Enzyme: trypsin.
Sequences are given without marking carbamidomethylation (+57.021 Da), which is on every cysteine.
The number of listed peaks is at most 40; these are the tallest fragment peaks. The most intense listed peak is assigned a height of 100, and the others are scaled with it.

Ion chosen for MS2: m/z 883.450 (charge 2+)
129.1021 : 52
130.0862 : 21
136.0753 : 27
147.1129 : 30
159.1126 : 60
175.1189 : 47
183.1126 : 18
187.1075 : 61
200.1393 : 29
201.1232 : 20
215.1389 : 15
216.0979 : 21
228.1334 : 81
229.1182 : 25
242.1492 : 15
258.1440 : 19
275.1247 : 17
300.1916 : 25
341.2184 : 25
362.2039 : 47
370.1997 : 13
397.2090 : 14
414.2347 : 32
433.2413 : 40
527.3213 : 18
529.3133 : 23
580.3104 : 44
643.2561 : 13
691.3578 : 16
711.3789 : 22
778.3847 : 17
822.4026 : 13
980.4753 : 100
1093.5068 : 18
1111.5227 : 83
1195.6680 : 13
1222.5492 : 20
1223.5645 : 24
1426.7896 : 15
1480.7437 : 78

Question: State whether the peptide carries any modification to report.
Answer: No, none.

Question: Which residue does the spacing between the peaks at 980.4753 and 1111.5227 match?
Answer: The match is methionine (M): gap 131.0474, residue mass 131.0405.

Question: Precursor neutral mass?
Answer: 1764.885 Da, from (m/z − 1.00728) × 2.

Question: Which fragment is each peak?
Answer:
980.48	y9
1111.52	y10
228.13	int. IN
187.11	b2
159.11	a2
129.10	y1-H2O
362.20	y3
580.31	y5
433.24	y4
414.23	b4
147.11	y1
200.14	int. IN-CO
341.22	int. INL
300.19	b3
130.09	y1-NH3
216.10	int. TN
1222.55	y11-NH3
258.14	y2-NH3
1093.51	y10-H2O
527.32	b5
242.15	int. LQ
397.21	b4-NH3
822.40	y7

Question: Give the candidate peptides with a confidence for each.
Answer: SVINLQMGTNQFASQK
Chance of being right: 99%

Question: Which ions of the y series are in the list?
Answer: y1, y3, y4, y5, y7, y9 and y10.

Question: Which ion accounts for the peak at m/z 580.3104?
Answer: The peak at m/z 580.3104 comes from y5, that is, the last 5 residues (FASQK), charge 1+.

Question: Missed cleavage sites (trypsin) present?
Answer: No.

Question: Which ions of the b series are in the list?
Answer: b2, b3, b4 and b5.